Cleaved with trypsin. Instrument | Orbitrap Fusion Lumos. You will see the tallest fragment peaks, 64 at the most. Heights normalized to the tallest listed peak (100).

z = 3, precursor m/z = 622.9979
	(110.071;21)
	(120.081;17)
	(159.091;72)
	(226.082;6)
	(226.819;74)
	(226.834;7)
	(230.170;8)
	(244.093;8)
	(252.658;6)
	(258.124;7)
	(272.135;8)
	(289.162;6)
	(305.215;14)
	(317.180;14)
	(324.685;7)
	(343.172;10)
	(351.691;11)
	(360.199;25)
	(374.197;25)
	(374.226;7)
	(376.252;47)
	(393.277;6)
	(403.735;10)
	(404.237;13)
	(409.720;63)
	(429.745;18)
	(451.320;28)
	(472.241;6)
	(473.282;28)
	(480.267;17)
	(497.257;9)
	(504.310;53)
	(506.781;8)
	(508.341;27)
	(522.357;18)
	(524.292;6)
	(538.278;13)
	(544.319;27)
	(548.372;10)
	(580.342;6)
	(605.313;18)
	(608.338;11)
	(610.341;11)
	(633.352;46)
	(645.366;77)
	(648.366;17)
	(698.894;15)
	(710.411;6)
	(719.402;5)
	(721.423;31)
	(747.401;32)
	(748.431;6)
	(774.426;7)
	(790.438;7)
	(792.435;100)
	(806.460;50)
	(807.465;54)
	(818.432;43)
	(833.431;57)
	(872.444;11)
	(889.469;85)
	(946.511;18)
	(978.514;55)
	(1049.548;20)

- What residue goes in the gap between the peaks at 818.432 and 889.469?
  The separation is 71.037, consistent with alanine (A) at residue mass 71.037.

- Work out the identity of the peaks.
  289.16 [y_2 +NR] | 360.20 [y_3 +A] | 473.28 [y_4 +L] | 544.32 [y_5 +A] | 645.37 [y_6 +T] | 792.44 [y_7 +F] | 978.51 [y_8 +W] | 1049.55 [y_9 +A] | 376.25 [b_1 +[TMTpro]-A] | 504.31 [b_2 +Q] | 633.35 [b_3 +E] | 747.40 [b_4 +N] | 818.43 [b_5 +A] | 889.47 [b_6 +A] | 272.14 [y_2-NH3] | 343.17 [y_3-NH3] | 774.43 [y_7-H2O] | 872.44 [b_6-NH3] | 719.40 [a_4] | 790.44 [a_5] | 226.08 [int(EN-H2O)] | 244.09 [int(EN)] | 258.12 [int(AW)] | 120.08 [imm F] | 159.09 [imm W] | 305.22 [cleaved tag]

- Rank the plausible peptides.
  {"[TMTpro]-AQENAAWFTALANR": "secure, 99%"}

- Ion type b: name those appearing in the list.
  b1, b2, b3, b4, b5 and b6.

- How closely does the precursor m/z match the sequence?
  The deviation from the calculated m/z of 622.9976 is +0.5 ppm.

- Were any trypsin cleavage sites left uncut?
  Zero.

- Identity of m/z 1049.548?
  The identity of the m/z 1049.548 peak is y_9: the last 9 residues (AWFTALANR), charge 1+.